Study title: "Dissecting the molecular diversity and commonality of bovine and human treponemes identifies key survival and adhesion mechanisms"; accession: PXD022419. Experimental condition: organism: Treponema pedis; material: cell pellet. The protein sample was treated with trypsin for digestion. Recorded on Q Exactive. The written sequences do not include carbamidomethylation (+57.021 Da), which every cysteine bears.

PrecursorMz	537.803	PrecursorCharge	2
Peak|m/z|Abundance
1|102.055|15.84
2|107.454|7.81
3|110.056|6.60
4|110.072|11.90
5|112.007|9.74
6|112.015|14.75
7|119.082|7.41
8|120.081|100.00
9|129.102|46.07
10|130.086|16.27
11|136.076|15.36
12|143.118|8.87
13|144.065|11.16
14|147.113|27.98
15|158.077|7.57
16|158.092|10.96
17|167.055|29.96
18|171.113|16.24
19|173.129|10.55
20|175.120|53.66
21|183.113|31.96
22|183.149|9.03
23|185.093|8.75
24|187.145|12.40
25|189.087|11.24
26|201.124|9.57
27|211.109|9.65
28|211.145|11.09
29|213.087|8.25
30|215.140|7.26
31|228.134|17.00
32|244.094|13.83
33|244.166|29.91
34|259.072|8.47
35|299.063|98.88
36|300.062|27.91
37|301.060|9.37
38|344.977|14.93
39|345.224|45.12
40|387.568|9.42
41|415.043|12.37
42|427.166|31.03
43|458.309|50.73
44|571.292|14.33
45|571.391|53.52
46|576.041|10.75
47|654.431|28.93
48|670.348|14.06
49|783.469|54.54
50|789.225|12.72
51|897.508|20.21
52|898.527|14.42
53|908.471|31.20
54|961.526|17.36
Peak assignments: 175.12 = y1 +R, 345.22 = y3 +AV, 458.31 = y4 +L, 571.39 = y5 +I, 961.53 = y8 +NEM[Oxidation], 228.13 = b2 +IN, 158.09 = y1-NH3, 654.43 = y6-CH4SO, 783.47 = y7-CH4SO, 897.51 = y8-CH4SO, 211.11 = b2-NH3, 102.06 = Imm-E
Peptide: INEM[Oxidation]ILAVR, confident, 99%
Formula: C46H83N13O14S | Calculated mass: 1073.5903 Da | Cleavages seen: 6 of 8 | From protein: Uncharacterized protein (TPE_0320, S6A2M9) | Residues: 744-752 | Residues whose order the peaks leave open: E3-M4, A7-V8